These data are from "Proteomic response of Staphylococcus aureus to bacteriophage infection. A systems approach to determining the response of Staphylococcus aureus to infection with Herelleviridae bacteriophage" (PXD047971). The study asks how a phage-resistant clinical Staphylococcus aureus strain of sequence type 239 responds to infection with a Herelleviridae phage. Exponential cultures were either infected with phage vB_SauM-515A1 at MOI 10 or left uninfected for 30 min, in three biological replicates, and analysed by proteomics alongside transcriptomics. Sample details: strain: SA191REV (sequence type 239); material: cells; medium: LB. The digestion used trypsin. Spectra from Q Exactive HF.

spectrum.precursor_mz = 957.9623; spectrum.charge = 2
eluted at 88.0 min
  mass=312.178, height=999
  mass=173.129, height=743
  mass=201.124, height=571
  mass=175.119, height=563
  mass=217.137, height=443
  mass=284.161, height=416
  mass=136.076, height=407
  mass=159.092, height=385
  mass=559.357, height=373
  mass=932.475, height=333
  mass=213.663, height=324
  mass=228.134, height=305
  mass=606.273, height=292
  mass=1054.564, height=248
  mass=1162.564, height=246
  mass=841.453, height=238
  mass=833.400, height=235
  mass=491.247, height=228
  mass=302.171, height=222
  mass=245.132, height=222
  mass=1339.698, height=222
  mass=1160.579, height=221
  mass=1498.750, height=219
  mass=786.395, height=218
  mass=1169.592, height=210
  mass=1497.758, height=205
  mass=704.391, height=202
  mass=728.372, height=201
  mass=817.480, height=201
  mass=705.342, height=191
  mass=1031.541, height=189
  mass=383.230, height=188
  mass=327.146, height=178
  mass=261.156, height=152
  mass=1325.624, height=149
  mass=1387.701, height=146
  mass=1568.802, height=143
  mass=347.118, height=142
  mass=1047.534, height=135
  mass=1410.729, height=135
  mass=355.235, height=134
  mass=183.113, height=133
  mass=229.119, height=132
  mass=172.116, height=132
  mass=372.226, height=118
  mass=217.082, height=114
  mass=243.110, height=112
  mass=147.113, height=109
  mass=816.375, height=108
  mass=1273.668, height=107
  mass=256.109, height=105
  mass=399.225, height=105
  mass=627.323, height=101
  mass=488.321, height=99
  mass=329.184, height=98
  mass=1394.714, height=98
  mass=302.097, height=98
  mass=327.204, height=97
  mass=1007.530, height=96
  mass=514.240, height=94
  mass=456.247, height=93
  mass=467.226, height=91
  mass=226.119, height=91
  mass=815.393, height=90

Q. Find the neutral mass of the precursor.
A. The expression (m/z − 1.00728) × 2 evaluates to 1913.910 Da.

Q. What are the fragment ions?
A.
ion	m/z
immonium W	159.092
y1	175.119
TLS-H2O internal	284.161
TLS internal	302.171
y2	312.178
NVI internal	327.204
SAGL internal	329.184
b2	347.118
y4	514.240
y5	627.323
y6	728.372
y7	841.453
y9	1054.564
y10	1169.592
y12	1339.698
y13	1410.729
y14	1497.758
y14 M+1	1498.750
y15	1568.802

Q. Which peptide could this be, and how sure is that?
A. WC[Carbamidomethyl]ASAGLDNVITLSDHR
Probability correct: 0.99

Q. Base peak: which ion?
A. m/z 312.178: y2, the last 2 residues (HR), charge 1+.

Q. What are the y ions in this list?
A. y1, y2, y4, y5, y6, y7, y9, y10, y12, y13, y14 and y15.

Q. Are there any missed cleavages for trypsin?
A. None.

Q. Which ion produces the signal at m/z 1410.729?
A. The signal at m/z 1410.729 is annotated y13: the last 13 residues (AGLDNVITLSDHR), charge 1+.